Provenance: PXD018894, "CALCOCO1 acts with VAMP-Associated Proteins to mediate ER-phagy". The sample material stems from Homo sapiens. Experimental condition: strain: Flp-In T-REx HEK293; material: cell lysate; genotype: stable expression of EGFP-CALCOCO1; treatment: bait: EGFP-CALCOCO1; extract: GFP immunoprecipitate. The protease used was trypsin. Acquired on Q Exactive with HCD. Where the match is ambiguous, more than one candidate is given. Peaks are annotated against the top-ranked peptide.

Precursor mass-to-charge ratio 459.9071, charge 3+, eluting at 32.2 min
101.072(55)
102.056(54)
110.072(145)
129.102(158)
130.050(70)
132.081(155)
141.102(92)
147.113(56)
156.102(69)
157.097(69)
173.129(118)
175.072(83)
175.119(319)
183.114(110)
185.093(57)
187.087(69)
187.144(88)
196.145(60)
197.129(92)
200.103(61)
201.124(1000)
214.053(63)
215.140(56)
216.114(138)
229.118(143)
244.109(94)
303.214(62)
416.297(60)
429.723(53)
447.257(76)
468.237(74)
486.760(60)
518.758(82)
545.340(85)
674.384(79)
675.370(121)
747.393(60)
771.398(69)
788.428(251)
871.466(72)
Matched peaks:
- 102.056: immonium E
- 175.119: y(1)
- 187.144: int LT-CO
- 197.129: int LT-H2O
- 201.124: a(2)
- 215.140: int LT
- 229.118: b(2)
- 303.214: y(2)
- 416.297: y(3)
- 468.237: y(7)^2+
- 486.760: y(8)-CH4SO^2+
- 518.758: y(8)^2+
- 545.340: y(4)
- 674.384: y(5)
- 771.398: y(6)-NH3
- 788.428: y(6)
- 871.466: y(7)-CH4SO
Possible sequences: {"DLLTM(+15.99)NEELKR": "99%"}
Modified residues: oxidation on M5
Error: +1.8 ppm
Share of listed intensity explained: 57%
Backbone bonds with an ion: 9 of 10
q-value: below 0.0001
Protein match: Transcription initiation factor TFIID subunit 13 (TAF13, Q15543)
Taxon: Homo sapiens
Residues the ladder does not order: D1-L2